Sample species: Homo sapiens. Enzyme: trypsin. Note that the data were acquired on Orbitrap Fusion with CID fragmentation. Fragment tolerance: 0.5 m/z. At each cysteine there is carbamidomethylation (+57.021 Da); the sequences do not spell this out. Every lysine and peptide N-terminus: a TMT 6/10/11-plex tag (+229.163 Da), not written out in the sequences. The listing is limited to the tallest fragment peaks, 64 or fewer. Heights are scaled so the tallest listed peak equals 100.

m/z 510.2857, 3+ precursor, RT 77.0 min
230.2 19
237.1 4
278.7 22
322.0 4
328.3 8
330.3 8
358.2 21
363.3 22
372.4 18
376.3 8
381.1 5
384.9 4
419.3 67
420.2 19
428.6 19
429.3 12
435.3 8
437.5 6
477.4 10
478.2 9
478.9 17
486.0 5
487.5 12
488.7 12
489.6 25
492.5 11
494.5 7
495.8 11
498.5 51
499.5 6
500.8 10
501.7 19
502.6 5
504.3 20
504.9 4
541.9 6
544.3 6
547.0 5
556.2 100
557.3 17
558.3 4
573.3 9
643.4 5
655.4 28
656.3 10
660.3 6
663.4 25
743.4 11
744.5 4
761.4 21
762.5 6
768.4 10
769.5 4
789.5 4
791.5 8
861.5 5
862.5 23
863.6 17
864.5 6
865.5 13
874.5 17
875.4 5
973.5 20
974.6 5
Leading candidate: ASQGSTLVHPFR [almost certain, 99%]
Calculated monoisotopic mass: 1527.8361 Da | Error: -0.5 ppm | Cleavages seen: 6 of 11 | Protein match: Nucleolar protein 14 (NOP14, P78316) | Protein positions: 628-639
Peak annotations: 419.3 is y3; 278.7 is y4++; 655.4 is y5; 328.3 is y5++; 768.4 is y6; 384.9 is y6++; 435.3 is y7++; 478.9 is y8++; 573.3 is b4; 660.3 is b5; 761.4 is b6; 874.5 is b7; 973.5 is b8; 487.5 is b8++; 498.5 is y9-H2O++; 643.4 is b5-NH3; 743.4 is b6-H2O; 372.4 is b6-H2O++; 556.2 is y4 or b9++; 504.3 is p-H2O+++; 420.2 is y3 isotope; 656.3 is y5 isotope; 744.5 is b6-H2O isotope; 762.5 is b6 isotope; 769.5 is y6 isotope; 875.4 is b7 isotope; 974.6 is b8 isotope